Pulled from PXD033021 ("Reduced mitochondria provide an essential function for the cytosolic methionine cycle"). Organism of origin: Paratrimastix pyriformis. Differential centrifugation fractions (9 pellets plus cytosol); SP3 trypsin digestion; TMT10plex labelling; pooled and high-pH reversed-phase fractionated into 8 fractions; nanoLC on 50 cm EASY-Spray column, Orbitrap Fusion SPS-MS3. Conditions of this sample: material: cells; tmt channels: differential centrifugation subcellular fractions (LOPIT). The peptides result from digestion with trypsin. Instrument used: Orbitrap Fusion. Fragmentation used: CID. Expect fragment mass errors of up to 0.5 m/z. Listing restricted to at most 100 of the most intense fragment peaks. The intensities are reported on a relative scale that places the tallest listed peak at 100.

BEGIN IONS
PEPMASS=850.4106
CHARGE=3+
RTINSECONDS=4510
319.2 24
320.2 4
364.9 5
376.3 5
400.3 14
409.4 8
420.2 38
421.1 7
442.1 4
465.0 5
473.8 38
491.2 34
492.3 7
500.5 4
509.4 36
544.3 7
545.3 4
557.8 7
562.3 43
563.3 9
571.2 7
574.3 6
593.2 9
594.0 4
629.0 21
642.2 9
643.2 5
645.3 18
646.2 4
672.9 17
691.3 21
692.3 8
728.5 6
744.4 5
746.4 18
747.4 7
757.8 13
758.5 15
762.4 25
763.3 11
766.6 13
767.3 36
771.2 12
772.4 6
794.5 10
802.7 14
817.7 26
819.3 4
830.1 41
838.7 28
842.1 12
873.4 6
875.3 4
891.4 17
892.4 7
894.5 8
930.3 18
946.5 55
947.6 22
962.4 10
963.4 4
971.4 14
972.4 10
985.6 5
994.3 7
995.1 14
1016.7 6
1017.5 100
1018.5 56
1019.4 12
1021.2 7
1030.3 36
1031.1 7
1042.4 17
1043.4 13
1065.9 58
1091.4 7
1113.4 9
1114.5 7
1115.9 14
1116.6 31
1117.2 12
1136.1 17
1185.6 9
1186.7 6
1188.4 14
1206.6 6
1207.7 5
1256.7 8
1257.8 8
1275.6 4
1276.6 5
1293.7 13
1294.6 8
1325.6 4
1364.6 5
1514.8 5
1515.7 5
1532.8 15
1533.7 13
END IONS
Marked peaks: 319.2 = y3, 420.2 = y4, 491.2 = y5, 562.3 = y6, 691.3 = y7, 762.4 = y8, 891.4 = y9, 962.4 = y10, 1091.4 = y11, 1206.6 = y12, 1293.7 = y13, 1364.6 = y14, 1532.8 = y16, 767.3 = y16(2+), 802.7 = y17(2+), 574.3 = b4, 645.3 = b5, 746.4 = b6, 946.5 = b8, 473.8 = b8(2+), 1017.5 = b9, 509.4 = b9(2+), 1185.6 = b11, 1256.7 = b12, 629.0 = b12(2+), 794.5 = b15(2+), 830.1 = b16(2+), 894.5 = b17(2+), 930.3 = b18(2+), 1030.3 = b20(2+), 1065.9 = b21(2+), 1188.4 = b24(2+), 544.3 = y6-18, 744.4 = y8-18, 873.4 = y9-18, 728.5 = b6-18, 985.6 = b19-18(2+), 1115.9 = b22(2+) or y24-18(2+), 421.1 = y4 13C, 492.3 = y5 13C, 563.3 = y6 13C, 646.2 = b5 13C, 692.3 = y7 13C, 747.4 = b6 13C, 763.3 = y8 13C, 892.4 = y9 13C, 947.6 = b8 13C, 963.4 = y10 13C, 1018.5 = b9 13C, 1186.7 = b11 13C, 1207.7 = y12 13C, 1257.8 = b12 13C, 1294.6 = y13 13C, 1533.7 = y16 13C
Interpretation: (tmt)-ATTAATAEAPAASDEAEAEAATGSR, high, 99%
PTMs: a TMT 6/10/11-plex tag on the N-terminus
Theoretical neutral mass: 2548.2092 Da
Precursor mass error: +0.3 ppm
Share of listed intensity explained: 69%
Cleavages seen: 18 of 24
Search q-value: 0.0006
Protein match: Hect e3 ubiquitin (PAPYR_5611, A0ABQ8UHC6)
Species: Paratrimastix pyriformis
Neutral mass: 2548.210 Da
Order not fixed by the main ion series: A1-A4, A7-E8, P10-A11, G23-S24